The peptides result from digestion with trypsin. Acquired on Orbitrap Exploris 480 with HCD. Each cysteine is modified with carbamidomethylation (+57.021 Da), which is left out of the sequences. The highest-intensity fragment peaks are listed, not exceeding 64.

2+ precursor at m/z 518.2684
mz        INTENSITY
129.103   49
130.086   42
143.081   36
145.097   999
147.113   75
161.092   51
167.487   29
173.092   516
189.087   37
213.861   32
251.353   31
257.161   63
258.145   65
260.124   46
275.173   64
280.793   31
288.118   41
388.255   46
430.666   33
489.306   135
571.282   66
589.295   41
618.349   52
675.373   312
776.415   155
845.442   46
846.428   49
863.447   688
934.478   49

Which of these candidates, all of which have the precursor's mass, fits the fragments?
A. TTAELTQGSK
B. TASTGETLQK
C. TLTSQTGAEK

Option B: TASTGETLQK. Matched fragment ions of the b and y series: 2 for A, 11 for B and 2 for C.

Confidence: high, 99%
Ion assignments: {"y1": 147.113, "y2": 275.173, "y3": 388.255, "y4": 489.306, "y5": 618.349, "y6": 675.373, "y7": 776.415, "y8": 863.447, "y9": 934.478, "b2": 173.092, "b3": 260.124, "y1-H2O": 129.103, "y1-NH3": 130.086, "y2-H2O": 257.161, "y2-NH3": 258.145, "y8-H2O": 845.442, "y8-NH3": 846.428, "a2": 145.097, "int ST-CO": 161.092, "int ST": 189.087, "int TGE": 288.118}